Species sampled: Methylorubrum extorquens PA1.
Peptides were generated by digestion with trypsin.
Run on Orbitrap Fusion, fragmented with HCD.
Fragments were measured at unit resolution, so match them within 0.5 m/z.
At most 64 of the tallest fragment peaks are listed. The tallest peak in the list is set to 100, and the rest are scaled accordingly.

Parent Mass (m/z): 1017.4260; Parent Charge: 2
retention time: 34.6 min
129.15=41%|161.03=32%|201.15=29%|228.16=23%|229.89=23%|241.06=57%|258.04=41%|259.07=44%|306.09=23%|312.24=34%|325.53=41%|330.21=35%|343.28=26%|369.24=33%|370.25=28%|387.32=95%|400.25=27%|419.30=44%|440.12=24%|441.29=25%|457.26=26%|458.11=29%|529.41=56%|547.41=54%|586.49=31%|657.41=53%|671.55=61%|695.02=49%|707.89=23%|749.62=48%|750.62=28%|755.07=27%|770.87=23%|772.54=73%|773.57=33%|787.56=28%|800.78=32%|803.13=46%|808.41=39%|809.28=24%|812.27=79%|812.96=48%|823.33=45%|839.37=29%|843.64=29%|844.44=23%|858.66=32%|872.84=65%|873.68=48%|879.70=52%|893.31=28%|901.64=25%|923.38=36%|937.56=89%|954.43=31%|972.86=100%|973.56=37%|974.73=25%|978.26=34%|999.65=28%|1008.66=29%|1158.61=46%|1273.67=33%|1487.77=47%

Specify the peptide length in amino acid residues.
Residues: 20.

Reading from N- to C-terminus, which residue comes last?
Alanine (A)

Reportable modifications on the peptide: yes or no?
No modification to report.

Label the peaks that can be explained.
y4+ = 419.30; y5+ +Q = 547.41; b5+ = 457.26; b6+ +E = 586.49; b7+ +A = 657.41; b8+ +D = 772.54; b9+ +A = 843.64; b12+ +EGE = 1158.61; b13+ +D = 1273.67; b14++ +D = 695.02; b15+ +V = 1487.77; b18++ +QEE = 937.56; parent-H2O++ = 1008.66; b8+ isotope = 773.57

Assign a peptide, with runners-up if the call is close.
AKADAEADAEGEDDVQEEAA
Est. probability: 99%
Could also be: none close